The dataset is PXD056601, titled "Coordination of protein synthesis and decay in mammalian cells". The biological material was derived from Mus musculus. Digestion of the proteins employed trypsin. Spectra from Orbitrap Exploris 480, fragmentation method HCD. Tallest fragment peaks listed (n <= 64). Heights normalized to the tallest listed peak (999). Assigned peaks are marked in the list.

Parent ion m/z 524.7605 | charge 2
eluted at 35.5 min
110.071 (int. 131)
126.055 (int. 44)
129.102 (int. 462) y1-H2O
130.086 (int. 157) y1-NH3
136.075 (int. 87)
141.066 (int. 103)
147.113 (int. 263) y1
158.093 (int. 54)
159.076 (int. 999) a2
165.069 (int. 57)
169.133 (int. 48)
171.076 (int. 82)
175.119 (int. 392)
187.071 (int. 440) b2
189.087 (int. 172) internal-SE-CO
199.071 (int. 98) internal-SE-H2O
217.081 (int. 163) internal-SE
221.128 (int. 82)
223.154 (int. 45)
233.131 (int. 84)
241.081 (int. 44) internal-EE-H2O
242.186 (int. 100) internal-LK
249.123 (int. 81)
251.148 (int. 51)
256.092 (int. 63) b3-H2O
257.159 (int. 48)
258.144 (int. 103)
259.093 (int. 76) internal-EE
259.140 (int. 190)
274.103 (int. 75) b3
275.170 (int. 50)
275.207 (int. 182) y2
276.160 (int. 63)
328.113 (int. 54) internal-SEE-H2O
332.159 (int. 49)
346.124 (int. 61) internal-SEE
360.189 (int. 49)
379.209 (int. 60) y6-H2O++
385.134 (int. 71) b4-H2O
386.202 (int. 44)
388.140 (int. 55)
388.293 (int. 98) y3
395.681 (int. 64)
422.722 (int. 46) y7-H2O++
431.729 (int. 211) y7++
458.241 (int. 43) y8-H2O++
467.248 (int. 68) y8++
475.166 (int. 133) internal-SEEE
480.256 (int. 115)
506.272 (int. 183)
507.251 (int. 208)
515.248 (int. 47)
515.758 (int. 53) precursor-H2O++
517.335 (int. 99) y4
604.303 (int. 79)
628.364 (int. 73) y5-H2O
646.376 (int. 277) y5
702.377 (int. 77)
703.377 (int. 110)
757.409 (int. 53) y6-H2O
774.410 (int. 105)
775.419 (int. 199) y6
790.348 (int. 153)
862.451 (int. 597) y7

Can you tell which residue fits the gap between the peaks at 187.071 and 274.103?
Delta = 87.032; match: serine (S) (residue mass 87.032).

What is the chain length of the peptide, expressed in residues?
Length: 9 residues.

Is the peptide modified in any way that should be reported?
No, none.

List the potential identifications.
DASEEELKK
ID confidence: 99%

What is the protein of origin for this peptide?
DnaJ homolog subfamily C member 21 (Dnajc21, E9Q8D0), residues 13 to 21.

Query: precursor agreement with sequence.
Compared with the calculated m/z (524.7615), the error amounts to -1.9 ppm.

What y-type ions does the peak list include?
y1, y2, y3, y4, y5, y6, y7 and y8.